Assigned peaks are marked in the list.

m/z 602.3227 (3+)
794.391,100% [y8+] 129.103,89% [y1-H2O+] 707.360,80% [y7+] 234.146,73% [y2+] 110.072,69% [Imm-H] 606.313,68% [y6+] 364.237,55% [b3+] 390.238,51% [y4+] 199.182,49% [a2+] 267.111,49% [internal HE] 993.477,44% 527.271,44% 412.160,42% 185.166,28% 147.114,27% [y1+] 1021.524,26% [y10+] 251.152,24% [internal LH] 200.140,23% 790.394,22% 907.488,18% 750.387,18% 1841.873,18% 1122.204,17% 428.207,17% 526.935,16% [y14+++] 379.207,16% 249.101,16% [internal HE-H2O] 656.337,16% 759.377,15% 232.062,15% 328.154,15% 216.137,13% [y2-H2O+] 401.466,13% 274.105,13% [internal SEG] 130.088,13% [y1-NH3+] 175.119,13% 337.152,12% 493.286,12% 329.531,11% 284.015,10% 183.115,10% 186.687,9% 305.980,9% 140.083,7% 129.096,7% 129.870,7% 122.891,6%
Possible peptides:
#1 ILHEYKNLSTSEGVSK | 99%
Mods: none | Formula: C79H129N21O27 | Theoretical neutral mass: 1803.9367 Da | Error: +5.3 ppm | Matched intensity: 63% | Organism: Homo sapiens | Observed mass: 1803.946 Da

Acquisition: The specimen is from Homo sapiens. Proteins were cut into peptides with trypsin. Ion dissociation was performed by HCD.